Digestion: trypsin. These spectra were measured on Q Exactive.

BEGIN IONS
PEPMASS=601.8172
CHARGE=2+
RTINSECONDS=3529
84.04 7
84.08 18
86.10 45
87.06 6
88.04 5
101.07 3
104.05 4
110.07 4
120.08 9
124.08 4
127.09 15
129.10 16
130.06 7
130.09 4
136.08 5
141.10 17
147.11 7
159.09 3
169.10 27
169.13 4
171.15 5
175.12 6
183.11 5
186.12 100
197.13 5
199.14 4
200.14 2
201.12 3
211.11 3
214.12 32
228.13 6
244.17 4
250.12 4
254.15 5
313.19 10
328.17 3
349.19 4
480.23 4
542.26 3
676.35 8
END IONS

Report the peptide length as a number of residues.
Peptide length = 11 residues.

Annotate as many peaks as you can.
y1 +K at 147.11, y2 +C at 250.12, y3 +V at 349.19, y4 +M at 480.23, y6 +PV at 676.35, b2 +NV at 214.12, b3 +V at 313.19, y1-18 at 129.10, y1-17 at 130.09, a1 at 87.06, a2 at 186.12, int(PV-28) at 169.13, int(VV-28) at 171.15, int(PV) at 197.13, int(VV) at 199.14, int(PVM) at 328.17, immonium K-17 at 84.08, immonium D at 88.04, immonium M at 104.05

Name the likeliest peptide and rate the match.
NVVVDPVMVCK - confident

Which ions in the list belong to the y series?
y1, y2, y3, y4 and y6.

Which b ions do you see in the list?
b2 and b3.

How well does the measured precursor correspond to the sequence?
theoretical_mz=601.8172; error=0.0 ppm.

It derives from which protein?
pyridoxal kinase (pdxK, A0A0B6AL87), residues 103 to 113.